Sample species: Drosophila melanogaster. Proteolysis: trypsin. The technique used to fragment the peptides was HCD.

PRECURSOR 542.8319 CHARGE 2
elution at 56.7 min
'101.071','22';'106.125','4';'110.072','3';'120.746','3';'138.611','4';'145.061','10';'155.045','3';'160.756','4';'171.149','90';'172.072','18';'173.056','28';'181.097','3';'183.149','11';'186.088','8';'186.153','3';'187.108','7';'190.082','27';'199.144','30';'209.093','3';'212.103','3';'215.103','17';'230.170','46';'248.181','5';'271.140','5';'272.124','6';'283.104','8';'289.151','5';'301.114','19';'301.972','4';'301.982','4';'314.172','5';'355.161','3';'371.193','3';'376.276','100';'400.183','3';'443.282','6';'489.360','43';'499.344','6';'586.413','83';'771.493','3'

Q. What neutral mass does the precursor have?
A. The neutral mass is 1083.649 Da, from (m/z − 1.00728) × 2.

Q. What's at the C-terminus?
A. Lysine, written K.

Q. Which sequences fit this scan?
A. VVDGQPLK[+229.1629], confident, 99%

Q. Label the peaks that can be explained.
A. 101.071 Q immonium, 145.061 internal DG-CO, 171.149 a2, 173.056 internal DG, 186.088 internal GQ, 187.108 internal VD-CO, 199.144 b2, 215.103 internal VD, 230.170 cleaved tag, 272.124 internal VDG, 301.114 internal DGQ, 314.172 b3, 371.193 b4, 376.276 y1, 400.183 internal VDGQ, 489.360 y2, 586.413 y3, 771.493 y5